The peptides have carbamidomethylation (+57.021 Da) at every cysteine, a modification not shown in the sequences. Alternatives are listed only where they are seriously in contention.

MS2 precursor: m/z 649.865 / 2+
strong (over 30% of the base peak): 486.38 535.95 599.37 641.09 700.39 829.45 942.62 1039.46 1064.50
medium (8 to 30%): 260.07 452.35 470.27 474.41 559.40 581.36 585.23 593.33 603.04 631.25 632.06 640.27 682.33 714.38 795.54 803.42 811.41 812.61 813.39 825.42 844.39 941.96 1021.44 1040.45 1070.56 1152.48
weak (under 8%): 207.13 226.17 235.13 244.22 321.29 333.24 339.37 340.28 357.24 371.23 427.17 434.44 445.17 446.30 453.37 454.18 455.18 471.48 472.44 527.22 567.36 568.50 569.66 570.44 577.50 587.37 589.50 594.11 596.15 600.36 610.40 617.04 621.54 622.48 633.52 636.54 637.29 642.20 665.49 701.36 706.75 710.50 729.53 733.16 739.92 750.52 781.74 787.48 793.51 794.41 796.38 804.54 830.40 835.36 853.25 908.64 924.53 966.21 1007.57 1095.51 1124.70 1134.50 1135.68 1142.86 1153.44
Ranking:
  IDKLDDLPEIK (99%)
Modifications: none
Theoretical neutral mass: 1297.7129 Da
Share of listed intensity explained: 69%
Backbone bonds with an ion: 9 of 10
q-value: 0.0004
Source protein: Adenylosuccinate synthetase (purA, A0A5D0WUW0)
Residues: 331-341
Peaks accounted for: 260.07 = y2+, 357.24 = b3+, 371.23 = y3-H2O+, 452.35 = b4-H2O+, 470.27 = b4+, 486.38 = y4+, 535.95 = y9++, 567.36 = b5-H2O+, 581.36 = y5-H2O+, 585.23 = b5+, 593.33 = y10++, 599.37 = y5+, 600.36 = y5+ isotope, 641.09 = precursor-H2O++, 682.33 = b6-H2O+, 700.39 = b6+, 701.36 = b6+ isotope, 714.38 = y6+, 811.41 = y7-H2O+, 813.39 = b7+, 829.45 = y7+, 830.40 = y7+ isotope, 924.53 = y8-H2O+, 942.62 = y8+, 1021.44 = b9-H2O+, 1039.46 = b9+, 1040.45 = b9+ isotope, 1070.56 = y9+, 1134.50 = b10-H2O+, 1152.48 = b10+, 1153.44 = b10+ isotope

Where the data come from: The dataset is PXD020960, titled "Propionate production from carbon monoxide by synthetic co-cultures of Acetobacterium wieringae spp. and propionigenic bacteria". Organisms in this study: Acetobacterium wieringae and Anaerotignum neopropionicum DSM 3847. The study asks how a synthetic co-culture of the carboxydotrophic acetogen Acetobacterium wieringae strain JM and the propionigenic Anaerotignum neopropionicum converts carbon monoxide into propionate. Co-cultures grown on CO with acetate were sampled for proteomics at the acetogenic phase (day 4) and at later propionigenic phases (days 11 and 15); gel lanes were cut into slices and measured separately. Sample conditions: strain: Acetobacterium wieringae strain JM + Anaerotignum neopropionicum DSM 3847; material: cell pellet; treatment: carbon monoxide with 20 mM acetate; medium: basal medium with 1 mM formate, 0.1 g/L yeast extract, 20 mM acetate, CO/N2/CO2 (50:30:20) headspace; time: day 4; extract: SDS lysate, in-gel trypsin digest; fraction: gel slice 2. Digestion was done with trypsin. Recorded with CID fragmentation (instrument: LTQ Orbitrap). Fragments were measured at unit resolution, so match them within 0.5 m/z.